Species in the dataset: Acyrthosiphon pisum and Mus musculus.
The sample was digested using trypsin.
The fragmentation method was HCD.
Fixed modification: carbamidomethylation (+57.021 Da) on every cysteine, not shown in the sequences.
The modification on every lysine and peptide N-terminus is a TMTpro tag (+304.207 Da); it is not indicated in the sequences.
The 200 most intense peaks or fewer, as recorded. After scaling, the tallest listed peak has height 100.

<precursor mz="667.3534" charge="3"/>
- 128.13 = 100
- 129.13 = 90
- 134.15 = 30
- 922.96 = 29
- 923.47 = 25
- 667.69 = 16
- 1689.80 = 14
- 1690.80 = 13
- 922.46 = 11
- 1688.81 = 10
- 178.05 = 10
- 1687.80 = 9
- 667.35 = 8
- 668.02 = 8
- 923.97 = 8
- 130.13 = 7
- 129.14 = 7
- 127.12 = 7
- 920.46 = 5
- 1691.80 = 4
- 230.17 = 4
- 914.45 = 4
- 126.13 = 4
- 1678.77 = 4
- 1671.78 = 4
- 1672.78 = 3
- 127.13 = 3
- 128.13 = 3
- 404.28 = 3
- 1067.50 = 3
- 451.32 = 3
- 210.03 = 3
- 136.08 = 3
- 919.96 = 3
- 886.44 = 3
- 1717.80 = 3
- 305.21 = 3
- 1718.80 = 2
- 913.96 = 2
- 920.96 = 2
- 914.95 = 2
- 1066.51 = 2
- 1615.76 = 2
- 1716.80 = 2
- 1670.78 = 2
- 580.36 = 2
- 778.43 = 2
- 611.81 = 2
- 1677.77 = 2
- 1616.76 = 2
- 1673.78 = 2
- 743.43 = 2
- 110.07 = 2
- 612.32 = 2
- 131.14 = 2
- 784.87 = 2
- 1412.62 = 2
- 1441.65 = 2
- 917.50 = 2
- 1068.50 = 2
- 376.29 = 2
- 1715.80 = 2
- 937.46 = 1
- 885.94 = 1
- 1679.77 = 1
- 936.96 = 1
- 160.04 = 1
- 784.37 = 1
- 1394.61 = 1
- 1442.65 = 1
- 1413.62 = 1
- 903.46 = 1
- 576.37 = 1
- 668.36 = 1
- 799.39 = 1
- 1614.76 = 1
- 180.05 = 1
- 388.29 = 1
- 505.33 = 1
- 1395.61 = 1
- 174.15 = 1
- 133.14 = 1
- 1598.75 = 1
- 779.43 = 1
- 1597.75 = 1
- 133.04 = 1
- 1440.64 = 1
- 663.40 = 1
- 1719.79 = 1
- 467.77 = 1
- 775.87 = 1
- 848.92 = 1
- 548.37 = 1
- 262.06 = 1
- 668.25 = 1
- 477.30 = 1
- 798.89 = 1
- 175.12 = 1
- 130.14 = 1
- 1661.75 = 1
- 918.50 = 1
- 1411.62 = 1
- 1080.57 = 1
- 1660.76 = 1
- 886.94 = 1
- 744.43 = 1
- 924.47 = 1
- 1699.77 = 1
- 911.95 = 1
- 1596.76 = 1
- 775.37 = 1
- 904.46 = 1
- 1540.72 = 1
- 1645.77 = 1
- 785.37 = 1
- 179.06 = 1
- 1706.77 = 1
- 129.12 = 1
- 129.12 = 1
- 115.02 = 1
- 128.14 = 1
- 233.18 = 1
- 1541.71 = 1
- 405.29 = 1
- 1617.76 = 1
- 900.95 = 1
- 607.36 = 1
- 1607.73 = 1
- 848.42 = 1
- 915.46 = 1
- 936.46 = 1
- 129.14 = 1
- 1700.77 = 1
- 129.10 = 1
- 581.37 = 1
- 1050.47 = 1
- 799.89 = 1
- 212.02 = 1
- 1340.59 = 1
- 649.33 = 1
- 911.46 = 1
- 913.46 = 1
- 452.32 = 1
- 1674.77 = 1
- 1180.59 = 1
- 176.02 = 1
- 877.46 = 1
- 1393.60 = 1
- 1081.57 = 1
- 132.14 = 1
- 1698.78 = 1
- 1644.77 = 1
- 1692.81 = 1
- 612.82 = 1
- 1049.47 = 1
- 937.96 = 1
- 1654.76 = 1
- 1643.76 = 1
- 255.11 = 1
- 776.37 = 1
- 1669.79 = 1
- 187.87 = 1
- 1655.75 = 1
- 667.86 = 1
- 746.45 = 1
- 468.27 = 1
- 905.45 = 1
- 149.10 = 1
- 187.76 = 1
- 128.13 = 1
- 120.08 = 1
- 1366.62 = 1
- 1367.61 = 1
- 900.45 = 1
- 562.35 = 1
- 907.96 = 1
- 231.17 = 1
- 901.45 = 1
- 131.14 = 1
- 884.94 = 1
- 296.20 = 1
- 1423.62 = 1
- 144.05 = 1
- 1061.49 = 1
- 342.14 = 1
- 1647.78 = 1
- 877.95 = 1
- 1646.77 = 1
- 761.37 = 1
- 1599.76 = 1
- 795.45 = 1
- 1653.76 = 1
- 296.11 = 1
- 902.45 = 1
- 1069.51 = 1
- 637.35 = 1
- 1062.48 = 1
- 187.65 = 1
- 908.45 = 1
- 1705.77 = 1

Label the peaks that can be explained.
tag reporter	128.13
tag reporter	129.13
tag reporter	134.15
p+++ 13C	667.69
p+++	667.35
p+++ 13C2	668.02
tag reporter	130.13
tag reporter	129.14
tag reporter	127.12
tag reporter	126.13
tag reporter	127.13
tag reporter	128.13
b1	404.28
y1	451.32
immonium Y	136.08
intact tag	305.21
y2	580.36
b5	778.43
y6++	611.81
y3	743.43
y6++ 13C	612.32
tag reporter	131.14
b6-NH3	917.50
a1	376.29
y4	903.46
b3	576.37
p+++ 13C3	668.36
y10++ 13C	799.39
b2	505.33
tag reporter	133.14
b5 13C	779.43
immonium C(cam)	133.04
b4	663.40
b6++	467.77
b10++ 13C	775.87
a3	548.37
y10++	798.89
tag reporter	130.14
b6-NH3 13C	918.50
b7-NH3	1080.57
y3 13C	744.43
y10	1596.76
b10++	775.37
y4 13C	904.46
tag reporter	129.12
tag reporter	128.14
b1 13C	405.29
tag reporter	129.14
y2 13C	581.37
y10++ 13C2	799.89
y1 13C	452.32
b7-NH3 13C	1081.57
tag reporter	132.14
y6++ 13C2	612.82
b10++ 13C2	776.37
b6++ 13C	468.27
tag reporter	128.13
y2-H2O	562.35
tag reporter	131.14

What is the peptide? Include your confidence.
VTASDRYCYEK
Estimated confidence: very high, 99%
Also possible: none in contention

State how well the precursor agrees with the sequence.
The mass error is +2.7 ppm, as the calculated m/z is 667.3516.

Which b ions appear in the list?
b1, b2, b3, b4, b5, b6 and b10.